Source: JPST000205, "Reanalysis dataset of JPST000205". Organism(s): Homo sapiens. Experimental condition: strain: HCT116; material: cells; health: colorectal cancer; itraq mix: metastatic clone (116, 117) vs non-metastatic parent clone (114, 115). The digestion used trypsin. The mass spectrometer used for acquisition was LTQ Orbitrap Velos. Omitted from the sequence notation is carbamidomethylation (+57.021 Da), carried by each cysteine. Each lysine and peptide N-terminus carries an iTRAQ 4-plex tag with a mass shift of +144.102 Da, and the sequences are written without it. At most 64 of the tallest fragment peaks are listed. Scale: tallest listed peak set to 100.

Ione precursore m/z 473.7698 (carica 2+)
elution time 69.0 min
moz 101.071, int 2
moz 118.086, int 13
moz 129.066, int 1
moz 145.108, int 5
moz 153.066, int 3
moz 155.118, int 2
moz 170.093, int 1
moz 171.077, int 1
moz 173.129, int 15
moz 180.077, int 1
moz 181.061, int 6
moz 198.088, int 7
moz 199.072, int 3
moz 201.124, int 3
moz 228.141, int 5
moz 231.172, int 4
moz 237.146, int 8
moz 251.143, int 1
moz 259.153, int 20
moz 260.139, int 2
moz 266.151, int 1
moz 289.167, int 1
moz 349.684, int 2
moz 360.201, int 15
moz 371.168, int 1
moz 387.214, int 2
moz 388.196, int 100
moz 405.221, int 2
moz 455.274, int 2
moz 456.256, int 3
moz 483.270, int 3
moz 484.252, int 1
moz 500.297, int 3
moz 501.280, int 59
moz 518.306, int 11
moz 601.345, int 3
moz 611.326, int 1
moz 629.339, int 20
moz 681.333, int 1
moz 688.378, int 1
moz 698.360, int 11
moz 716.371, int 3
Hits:
1) NEIQSLV (99%)
Formula: C38[13C]3H71N10[15N]O14 | Theoretical neutral mass: 945.5253 Da | Error: -0.3 ppm | Intensity explained: 80% | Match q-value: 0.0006 | From protein: Tumor necrosis factor receptor superfamily member 6 (FAS, P25445) | Protein positions: 329-335 | Taxon: Homo sapiens | Order taken from the database: none
Peaks accounted for: Q immonium (101.071), y1 (118.086), intact tag (145.108), int(SL-CO) (173.129), int(SL) (201.124), y2 (231.172), b1 (259.153), a2 (360.201), b2-NH3 (371.168), b2 (388.196), b3-H2O (483.270), b3-NH3 (484.252), b3 (501.280), a4 (601.345), b4-H2O (611.326), b4 (629.339), a5 (688.378), b5-H2O (698.360), b5 (716.371)